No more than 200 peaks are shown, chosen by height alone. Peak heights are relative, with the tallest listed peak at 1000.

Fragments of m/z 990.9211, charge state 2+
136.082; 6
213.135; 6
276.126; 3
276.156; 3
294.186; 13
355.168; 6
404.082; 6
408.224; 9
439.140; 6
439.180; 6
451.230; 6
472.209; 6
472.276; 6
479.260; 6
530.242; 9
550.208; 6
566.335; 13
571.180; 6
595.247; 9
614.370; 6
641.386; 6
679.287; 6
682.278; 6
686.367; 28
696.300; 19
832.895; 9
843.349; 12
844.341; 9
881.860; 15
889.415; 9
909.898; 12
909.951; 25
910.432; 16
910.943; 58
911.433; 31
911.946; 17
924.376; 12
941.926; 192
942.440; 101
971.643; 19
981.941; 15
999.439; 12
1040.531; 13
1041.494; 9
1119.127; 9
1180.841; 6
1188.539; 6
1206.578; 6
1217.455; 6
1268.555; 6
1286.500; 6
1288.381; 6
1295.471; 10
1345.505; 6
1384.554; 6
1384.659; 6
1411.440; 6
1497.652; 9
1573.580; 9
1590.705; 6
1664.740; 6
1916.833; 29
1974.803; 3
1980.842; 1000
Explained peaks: {"294.186": "y2", "408.224": "y3", "472.276": "b4", "479.260": "y4", "679.287": "y6-NH3", "686.367": "b6", "696.300": "y6", "832.895": "y15-H3PO4++", "843.349": "y7", "844.341": "b15++", "881.860": "y15++", "941.926": "prec-H3PO4++", "999.439": "y9", "1040.531": "b10-H3PO4", "1295.471": "y11", "1664.740": "y15-H3PO4", "1980.842": "prec"}
Hits:
  AFPRVDS(ph)EGVM(ox)C(cam)GANFK [90%]
Modified residues: phosphorylation on S7, oxidation on M11 and carbamidomethylation on C12
Chemical formula: C81H126N23O29PS2
Precursor error: +0.3 ppm
Matched intensity: 70%
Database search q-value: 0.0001
Measured neutral mass: 1979.828 Da

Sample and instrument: Experimental condition: organism: Hordeum vulgare; strain: Golden Promise; material: embryo; extract: phosphopeptide enrichment (HAMMOC, titania). enzyme=trypsin. Spectrometer: TripleTOF 5600.